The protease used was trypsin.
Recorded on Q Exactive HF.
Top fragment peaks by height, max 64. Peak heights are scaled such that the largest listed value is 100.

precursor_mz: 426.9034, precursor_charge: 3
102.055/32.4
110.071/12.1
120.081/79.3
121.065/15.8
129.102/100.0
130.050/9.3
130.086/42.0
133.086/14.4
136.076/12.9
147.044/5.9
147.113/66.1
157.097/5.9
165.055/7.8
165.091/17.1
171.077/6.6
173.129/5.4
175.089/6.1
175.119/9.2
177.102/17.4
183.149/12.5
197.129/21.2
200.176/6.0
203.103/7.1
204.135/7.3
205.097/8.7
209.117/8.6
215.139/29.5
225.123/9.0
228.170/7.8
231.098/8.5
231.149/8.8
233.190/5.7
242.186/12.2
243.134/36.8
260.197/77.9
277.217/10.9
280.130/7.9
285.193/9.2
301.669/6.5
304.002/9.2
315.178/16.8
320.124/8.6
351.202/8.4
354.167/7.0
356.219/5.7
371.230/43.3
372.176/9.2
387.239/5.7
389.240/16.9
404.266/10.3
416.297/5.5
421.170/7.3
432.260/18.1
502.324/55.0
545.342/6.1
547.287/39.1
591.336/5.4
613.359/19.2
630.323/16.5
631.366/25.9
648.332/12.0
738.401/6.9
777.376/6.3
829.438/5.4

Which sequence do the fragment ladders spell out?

Since the precursor at m/z 426.9034 has charge 3+, its neutral mass is 1277.688 Da.

For the y series, read from the C-terminus and start from water plus a proton (19.018):
y1 147.113: +128.095 = K
y2 260.197: +113.084 = L/I
y3 389.240: +129.043 = E
y4 502.324: +113.084 = L/I
y5 631.366: +129.042 = E
Subtracting the last y ion from MH+: 647.33 = an unassigned stretch

b ladder (N-terminus first), start = proton (1.007):
b2 228.170: +227.163 = a mass that would fit K + V
b3 285.193: +57.023 = G
b4 432.260: +147.067 = F
b5 547.287: +115.027 = D
b6 648.332: +101.045 = T
b7 777.376: +129.044 = E

These steps get as far as <gap 227.163>GFDTELELK, leaving the gaps open. I and L are not distinguished.

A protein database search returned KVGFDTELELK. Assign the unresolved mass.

The gap of 227.163 is KV, calculated 227.163.
Its calculated mass is 1277.687 Da, and the precursor gives 1277.688.

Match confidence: near certain, 99%
Fragment ions: 147.113 y1 | 260.197 y2 | 389.240 y3 | 502.324 y4 | 631.366 y5 | 228.170 b2 | 285.193 b3 | 432.260 b4 | 547.287 b5 | 648.332 b6 | 777.376 b7 | 129.102 y1-H2O | 130.086 y1-NH3 | 242.186 y2-H2O | 371.230 y3-H2O | 613.359 y5-H2O | 630.323 b6-H2O | 200.176 a2 | 404.266 a4 | 157.097 internal-VG | 177.102 internal-GF-CO | 203.103 internal-TE-CO | 205.097 internal-GF | 215.139 internal-EL-CO | 225.123 internal-EL-H2O | 231.098 internal-TE | 243.134 internal-EL | 320.124 internal-GFD | 354.167 internal-ELE-H2O | 356.219 internal-LEL | 372.176 internal-ELE | 421.170 internal-GFDT | 102.055 imm. E | 120.081 imm. F